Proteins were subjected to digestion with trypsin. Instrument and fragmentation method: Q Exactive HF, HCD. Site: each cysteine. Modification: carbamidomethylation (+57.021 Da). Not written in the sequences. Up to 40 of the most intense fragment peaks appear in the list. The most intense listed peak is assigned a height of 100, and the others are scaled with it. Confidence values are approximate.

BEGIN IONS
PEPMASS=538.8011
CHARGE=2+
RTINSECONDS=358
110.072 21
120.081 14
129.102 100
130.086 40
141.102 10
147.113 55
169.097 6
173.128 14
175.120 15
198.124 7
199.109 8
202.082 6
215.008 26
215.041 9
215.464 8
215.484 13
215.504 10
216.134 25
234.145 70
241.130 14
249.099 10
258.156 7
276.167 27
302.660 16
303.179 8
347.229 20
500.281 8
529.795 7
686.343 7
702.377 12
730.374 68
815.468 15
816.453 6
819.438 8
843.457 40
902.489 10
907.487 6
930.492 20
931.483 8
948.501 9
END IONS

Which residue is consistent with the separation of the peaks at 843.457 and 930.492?
The gap amounts to 87.035; the matching residue is serine (S) at residue mass 87.032.

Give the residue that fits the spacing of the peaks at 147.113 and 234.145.
Observed 87.032, residue mass 87.032, matched to serine (S).

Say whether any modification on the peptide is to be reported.
None to report.

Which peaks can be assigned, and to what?
y1 +K	147.113
y2 +S	234.145
y3 +L	347.229
y7	819.438
b2 +TR	258.156
b4 +IE	500.281
b6 +TE	730.374
b7 +L	843.457
b8 +S	930.492
y1-H2O	129.102
y1-NH3	130.086
y2-H2O	216.134
b2-NH3	241.130
a6	702.377
a7	815.468
a8	902.489
parent-H2O++	529.795

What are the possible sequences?
TRIETELSK (0.99)

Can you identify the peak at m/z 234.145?
It is y2 at m/z 234.145: the last 2 residues (SK), charge 1+.

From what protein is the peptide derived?
14-3-3 domain-containing protein (LOC100839161, A0A0Q3GRY0), residues 93 to 101; the same sequence is also encoded elsewhere (other genes: 1).

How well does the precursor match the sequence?
Taking 538.8009 as the calculated m/z, the error equals +0.3 ppm.

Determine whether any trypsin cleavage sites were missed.
Missed after R2; count 1.